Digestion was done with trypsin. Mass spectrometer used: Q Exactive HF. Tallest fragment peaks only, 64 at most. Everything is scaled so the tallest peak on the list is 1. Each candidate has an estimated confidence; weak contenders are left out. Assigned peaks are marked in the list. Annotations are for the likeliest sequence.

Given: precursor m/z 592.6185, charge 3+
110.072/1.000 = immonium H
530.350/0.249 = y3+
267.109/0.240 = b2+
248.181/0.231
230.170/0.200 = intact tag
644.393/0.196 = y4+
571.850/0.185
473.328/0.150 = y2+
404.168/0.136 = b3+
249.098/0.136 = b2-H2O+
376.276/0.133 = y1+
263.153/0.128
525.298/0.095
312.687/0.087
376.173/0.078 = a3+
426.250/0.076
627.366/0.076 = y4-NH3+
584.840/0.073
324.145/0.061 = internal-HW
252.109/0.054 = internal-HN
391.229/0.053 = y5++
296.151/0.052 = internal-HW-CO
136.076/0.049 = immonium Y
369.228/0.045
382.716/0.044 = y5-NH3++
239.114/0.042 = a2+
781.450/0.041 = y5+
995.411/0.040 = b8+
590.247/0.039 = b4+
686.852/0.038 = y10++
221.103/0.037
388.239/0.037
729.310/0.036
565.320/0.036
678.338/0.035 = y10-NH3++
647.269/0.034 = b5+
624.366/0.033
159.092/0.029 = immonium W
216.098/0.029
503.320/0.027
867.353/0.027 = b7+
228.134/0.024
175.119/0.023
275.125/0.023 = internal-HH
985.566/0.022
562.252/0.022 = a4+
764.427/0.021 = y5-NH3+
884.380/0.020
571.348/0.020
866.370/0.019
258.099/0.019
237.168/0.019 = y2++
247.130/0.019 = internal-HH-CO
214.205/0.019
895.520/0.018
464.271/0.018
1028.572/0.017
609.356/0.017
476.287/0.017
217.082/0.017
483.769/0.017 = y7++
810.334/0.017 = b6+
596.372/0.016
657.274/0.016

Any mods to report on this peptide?
Yes, it has acetylation on the N-terminus and a TMT 6/10/11-plex tag on K13.

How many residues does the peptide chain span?
Its length is 13 residues.

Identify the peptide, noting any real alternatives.
(+42.01)-SHHWGYGQHNGPK(+229.16)
Posterior probability: 99%
Close rivals: n/a

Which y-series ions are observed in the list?
y1, y2, y3, y4, y5, y7 and y10.